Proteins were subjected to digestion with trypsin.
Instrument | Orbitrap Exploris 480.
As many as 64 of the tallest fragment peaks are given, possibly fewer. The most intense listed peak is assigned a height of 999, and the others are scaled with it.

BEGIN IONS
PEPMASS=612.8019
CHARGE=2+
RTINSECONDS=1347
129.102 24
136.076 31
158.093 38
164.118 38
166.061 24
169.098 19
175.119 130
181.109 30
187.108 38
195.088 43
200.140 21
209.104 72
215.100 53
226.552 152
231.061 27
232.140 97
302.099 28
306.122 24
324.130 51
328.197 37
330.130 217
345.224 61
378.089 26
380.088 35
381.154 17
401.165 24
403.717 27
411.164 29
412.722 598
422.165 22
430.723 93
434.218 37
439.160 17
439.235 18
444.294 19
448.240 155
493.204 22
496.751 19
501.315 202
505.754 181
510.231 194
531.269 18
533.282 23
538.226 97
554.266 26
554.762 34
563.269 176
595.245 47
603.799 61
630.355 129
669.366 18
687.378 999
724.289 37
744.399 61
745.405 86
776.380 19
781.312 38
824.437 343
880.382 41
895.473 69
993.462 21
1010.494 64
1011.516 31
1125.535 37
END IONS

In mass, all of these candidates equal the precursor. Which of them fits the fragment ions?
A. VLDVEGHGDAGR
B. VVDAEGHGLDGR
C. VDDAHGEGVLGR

C, that is, VDDAHGEGVLGR. b and y ions matched to peaks: 5 for A, 5 for B and 24 for C.

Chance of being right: 99%
Assignments:
  175.119 y_1
  232.140 y_2
  345.224 y_3
  444.294 y_4
  501.315 y_5
  630.355 y_6
  687.378 y_7
  824.437 y_8
  412.722 y_8²⁺
  895.473 y_9
  448.240 y_9²⁺
  1010.494 y_10
  505.754 y_10²⁺
  1125.535 y_11
  563.269 y_11²⁺
  215.100 b_2
  330.130 b_3
  401.165 b_4
  538.226 b_5
  595.245 b_6
  724.289 b_7
  781.312 b_8
  880.382 b_9
  993.462 b_10
  158.093 y_1-NH3
  328.197 y_3-NH3
  669.366 y_7-H2O
  403.717 y_8-H2O²⁺
  439.235 y_9-H2O²⁺
  496.751 y_10-H2O²⁺
  554.266 y_11-H2O²⁺
  187.108 a_2
  510.231 a_5
  603.799 prec-H2O²⁺
  181.109 int(AH-CO)
  195.088 int(HG)
  209.104 int(AH)
  231.061 int(DD)
  302.099 int(DDA)
  324.130 int(DAH)
  381.154 int(DAHG)
  439.160 int(DDAH)